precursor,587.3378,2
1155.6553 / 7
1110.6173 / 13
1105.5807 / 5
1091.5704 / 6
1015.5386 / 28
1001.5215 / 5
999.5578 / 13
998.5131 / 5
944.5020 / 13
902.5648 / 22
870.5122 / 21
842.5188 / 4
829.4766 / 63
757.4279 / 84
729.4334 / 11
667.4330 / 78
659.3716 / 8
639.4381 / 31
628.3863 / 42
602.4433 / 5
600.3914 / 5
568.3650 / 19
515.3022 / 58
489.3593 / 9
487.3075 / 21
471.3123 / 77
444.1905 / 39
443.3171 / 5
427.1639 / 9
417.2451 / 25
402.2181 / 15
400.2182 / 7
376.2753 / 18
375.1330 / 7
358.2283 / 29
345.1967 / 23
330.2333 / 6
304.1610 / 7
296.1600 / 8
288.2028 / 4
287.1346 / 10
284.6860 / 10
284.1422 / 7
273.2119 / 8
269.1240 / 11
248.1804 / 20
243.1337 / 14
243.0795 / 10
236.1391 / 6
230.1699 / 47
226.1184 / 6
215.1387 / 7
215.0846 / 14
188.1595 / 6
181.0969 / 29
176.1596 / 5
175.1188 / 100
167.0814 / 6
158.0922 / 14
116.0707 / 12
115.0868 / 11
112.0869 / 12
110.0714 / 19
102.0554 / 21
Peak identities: [(175.1188, "y_1"), (304.1610, "y_2"), (417.2451, "y_3"), (659.3716, "y_5"), (829.4766, "y_7"), (345.1967, "b_1"), (402.2181, "b_2"), (515.3022, "b_3"), (628.3863, "b_4"), (757.4279, "b_5"), (870.5122, "b_6"), (999.5578, "b_7"), (158.0922, "y_1-NH3"), (287.1346, "y_2-NH3"), (400.2182, "y_3-NH3"), (487.3075, "a_3"), (600.3914, "a_4"), (729.4334, "a_5"), (842.5188, "a_6"), (215.1387, "int IE-CO"), (243.1337, "int IE"), (102.0554, "imm(E)"), (112.0869, "imm(R-NH3)"), (230.1699, "intact tag")]
Likeliest peptide: [TMT6plex]-DGIIELER [99%]
Modified residues: a TMT 6/10/11-plex tag on the N-terminus
Chemical formula: C48[13C]4H89N12[15N]O17
Theoretical neutral mass: 1172.6604 Da
Error: +0.6 ppm
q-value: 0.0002
Source protein: Pyruvate kinase (pyk, Q99TG5)

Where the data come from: organism=Staphylococcus aureus. Experimental condition: tmt mix: ticagrelor doses and temperatures (2D thermal proteome profiling). Proteins were subjected to digestion with trypsin. The data come from Q Exactive.